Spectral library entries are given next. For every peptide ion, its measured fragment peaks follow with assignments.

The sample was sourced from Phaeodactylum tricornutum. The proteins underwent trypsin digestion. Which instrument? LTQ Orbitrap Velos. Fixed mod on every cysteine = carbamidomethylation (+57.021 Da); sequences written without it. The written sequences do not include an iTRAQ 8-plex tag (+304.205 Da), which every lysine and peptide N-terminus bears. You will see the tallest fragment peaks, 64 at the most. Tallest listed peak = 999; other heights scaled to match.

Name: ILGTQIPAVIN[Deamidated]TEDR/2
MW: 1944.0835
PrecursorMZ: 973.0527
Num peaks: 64
101.071 54 immonium Q
110.071 74
112.087 70 immonium R-NH3
136.075 70
139.087 123
141.102 147 internal PA-CO
143.101 166
145.106 172
147.109 124
149.116 110
157.097 74
158.092 90 y1-NH3
159.104 52
161.111 93
163.110 62
169.097 181 internal PA
175.119 865 y1
201.184 269
203.183 97
205.190 100
219.194 116
221.194 57
223.201 58
230.113 63 internal TQ
268.166 250 internal PAV
273.120 107 y2-NH3
287.134 68 internal GTQ
290.146 295 y2
304.227 158
305.209 323
353.256 65
381.249 98 internal IPAV
390.299 234 a1
400.218 126 internal LGTQ
404.279 85
418.293 999 b1
419.188 58 y3
451.314 62
476.207 62
496.276 147 internal PAVIN[Deamidated]
513.303 53
520.236 936 y4
531.378 205 b2
588.398 98 b3
618.236 73 y5-NH3
635.263 104 y5
671.435 62 b4-H2O
689.449 100 b4
748.345 83 y6
789.515 67 a5
799.494 69 b5-H2O
817.506 267 b5
847.420 72 y7
918.451 54 y8
930.587 134 b6
998.484 103 y9-NH3
1015.506 653 y9
1128.590 131 y10
1256.652 68 y11
1357.696 118 y12
1414.718 319 y13
1527.799 442 y14
1537.773 59
1640.883 307
Confidence in the match: confident